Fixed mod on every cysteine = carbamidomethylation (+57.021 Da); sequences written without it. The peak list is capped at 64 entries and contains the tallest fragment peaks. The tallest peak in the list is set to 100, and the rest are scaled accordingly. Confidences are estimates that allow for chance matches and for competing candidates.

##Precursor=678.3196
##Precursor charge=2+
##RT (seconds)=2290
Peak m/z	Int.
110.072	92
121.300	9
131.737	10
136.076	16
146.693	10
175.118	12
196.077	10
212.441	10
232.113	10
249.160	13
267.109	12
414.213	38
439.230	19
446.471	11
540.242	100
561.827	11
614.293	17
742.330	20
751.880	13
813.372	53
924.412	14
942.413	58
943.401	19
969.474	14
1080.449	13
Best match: LYHEATSDTYR (99%)
Modifications: none
Theoretical neutral mass: 1354.6153 Da
Mass error: +6.9 ppm
Matched intensity: 77%
Bond coverage: 6 of 10
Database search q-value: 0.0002
Protein's organism: Mus musculus
Neutral mass: 1354.625 Da
Stretches of unproven order: L1-Y2, T6-D8, T9-Y10
Peak labels:
y9++: 540.242
H immonium: 110.072
y8+: 942.413
y7+: 813.372
b3+: 414.213
y6+: 742.330
y3+: 439.230
b5+: 614.293
Y immonium: 136.076
y8-H2O+: 924.412
a2+: 249.160
internal HE: 267.109
y1+: 175.118

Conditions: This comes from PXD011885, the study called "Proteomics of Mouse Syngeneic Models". Taxonomy: Mus musculus. Conditions of this sample: strain: 4T1; tumor type: breast cancer; extract: membrane-enriched fraction. Digest: trypsin. Instrument used: Q Exactive. Fragmentation used: HCD.